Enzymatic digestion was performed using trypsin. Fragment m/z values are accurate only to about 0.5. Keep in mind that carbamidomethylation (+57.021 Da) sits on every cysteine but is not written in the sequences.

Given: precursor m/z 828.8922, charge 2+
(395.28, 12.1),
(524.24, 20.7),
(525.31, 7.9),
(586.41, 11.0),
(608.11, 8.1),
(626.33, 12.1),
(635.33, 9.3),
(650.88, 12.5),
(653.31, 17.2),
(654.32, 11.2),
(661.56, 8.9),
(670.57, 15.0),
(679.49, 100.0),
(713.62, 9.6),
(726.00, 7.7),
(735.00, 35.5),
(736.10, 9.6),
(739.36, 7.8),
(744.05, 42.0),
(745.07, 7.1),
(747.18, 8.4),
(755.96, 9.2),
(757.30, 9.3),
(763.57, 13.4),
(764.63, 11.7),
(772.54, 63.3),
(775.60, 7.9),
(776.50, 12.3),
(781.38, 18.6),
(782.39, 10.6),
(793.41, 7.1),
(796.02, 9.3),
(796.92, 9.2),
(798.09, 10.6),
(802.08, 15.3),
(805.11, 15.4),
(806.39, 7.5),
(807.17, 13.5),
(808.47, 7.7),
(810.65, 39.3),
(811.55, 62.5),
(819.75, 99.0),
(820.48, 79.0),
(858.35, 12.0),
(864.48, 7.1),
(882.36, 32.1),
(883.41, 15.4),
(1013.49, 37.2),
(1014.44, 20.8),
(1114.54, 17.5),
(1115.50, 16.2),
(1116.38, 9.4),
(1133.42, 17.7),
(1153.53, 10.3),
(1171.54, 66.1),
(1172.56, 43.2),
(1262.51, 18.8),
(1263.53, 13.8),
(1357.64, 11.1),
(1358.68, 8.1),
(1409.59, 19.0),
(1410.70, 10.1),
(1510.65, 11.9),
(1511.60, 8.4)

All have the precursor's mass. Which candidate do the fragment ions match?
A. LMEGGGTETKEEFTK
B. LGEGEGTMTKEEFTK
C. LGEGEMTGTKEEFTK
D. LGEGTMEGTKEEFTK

LGEGEGTMTKEEFTK, labeled B.

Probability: 99%
Fragment annotation: 395.28 [y3]; 524.24 [y4]; 586.41 [y10^2]; 626.33 [b7-18]; 635.33 [y5-18]; 650.88 [y11^2]; 653.31 [y5]; 679.49 [y12^2]; 735.00 [y13-18^2]; 744.05 [y13^2]; 755.96 [b14^2]; 757.30 [b8-18]; 772.54 [y14^2]; 781.38 [y6]; 782.39 [y6 iso1]; 819.75 [prec-18^2]; 858.35 [b9-18]; 864.48 [y7-18]; 882.36 [y7]; 883.41 [y7 iso1]; 1013.49 [y8]; 1014.44 [y8 iso1]; 1114.54 [y9]; 1133.42 [b11]; 1153.53 [y10-18]; 1171.54 [y10]; 1172.56 [y10 iso1]; 1262.51 [b12]; 1263.53 [b12 iso1]; 1357.64 [y12]; 1358.68 [y12 iso1]; 1409.59 [b13]; 1410.70 [b13 iso1]; 1510.65 [b14]; 1511.60 [b14 iso1]